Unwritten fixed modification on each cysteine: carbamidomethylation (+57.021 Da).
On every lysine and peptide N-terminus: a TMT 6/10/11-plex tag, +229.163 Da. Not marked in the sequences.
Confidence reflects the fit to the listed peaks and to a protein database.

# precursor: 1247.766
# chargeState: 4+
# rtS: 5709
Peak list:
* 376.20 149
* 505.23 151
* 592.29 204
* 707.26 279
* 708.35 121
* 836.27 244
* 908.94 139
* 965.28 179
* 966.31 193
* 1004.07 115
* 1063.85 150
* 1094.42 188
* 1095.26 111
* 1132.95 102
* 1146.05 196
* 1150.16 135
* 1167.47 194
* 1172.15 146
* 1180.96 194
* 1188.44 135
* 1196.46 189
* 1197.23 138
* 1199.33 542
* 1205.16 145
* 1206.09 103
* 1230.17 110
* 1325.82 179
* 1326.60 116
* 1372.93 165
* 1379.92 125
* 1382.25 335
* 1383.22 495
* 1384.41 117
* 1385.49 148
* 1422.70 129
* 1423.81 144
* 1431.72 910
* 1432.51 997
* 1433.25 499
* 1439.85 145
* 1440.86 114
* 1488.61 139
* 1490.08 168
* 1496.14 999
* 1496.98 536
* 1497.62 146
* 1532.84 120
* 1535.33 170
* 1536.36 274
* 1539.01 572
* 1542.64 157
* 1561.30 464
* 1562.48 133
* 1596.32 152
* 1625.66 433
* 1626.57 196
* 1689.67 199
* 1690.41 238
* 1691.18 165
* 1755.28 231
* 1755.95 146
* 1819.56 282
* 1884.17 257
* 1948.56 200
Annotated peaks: 376.20 -> y1, 505.23 -> y2, 592.29 -> y3, 707.26 -> y4, 836.27 -> y5, 965.28 -> y6, 1094.42 -> y7, 1063.85 -> y15 2+, 1180.96 -> b17 2+, 1325.82 -> b19 2+, 1382.25 -> b20 2+, 1431.72 -> b21 2+, 1496.14 -> b22 2+, 1625.66 -> b24 2+, 1689.67 -> b25 2+, 1372.93 -> b20-H2O 2+, 1422.70 -> b21-H2O 2+, 1196.46 -> b18-H3PO4 2+ or y26 3+, 708.35 -> y4 isotope, 1095.26 -> y7 isotope
Candidate peptides:
- DDSQSLEDDS(+79.97)GKEDDDAECLVEEEEEEEEEEEDSEK [less likely, 30%]
- DDS(+79.97)QSLEDDSGKEDDDAECLVEEEEEEEEEEEDSEK [less likely, 30%]
- DDSQS(+79.97)LEDDSGKEDDDAECLVEEEEEEEEEEEDSEK [less likely, 25%]
Source protein: AT-rich interactive domain-containing protein 1B (Arid1b, E9Q4N7)
Position in protein: 1776-1811

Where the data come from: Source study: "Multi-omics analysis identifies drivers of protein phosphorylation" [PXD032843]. The sample material stems from Mus musculus. Urea lysis, reduction/alkylation, Lys-C/trypsin digestion, TMT16plex (heart, kidney) or TMT11plex (liver) labelling with pooled reference channel, Fe-NTA phosphopeptide enrichment; nanoLC on Orbitrap Eclipse/Lumos, SPS-MS3, FAIMS. Recorded for this sample: strain: Collaborative Cross strains (mixed in multiplex); material: liver; treatment: fasted 6 hours; extract: Fe-NTA phosphopeptide enrichment; multiplexed samples: male and female mice of 58 Collaborative Cross strains plus pooled reference. The sample was digested using trypsin. Peptide fragmentation: CID. Fragment tolerance: 0.5 m/z.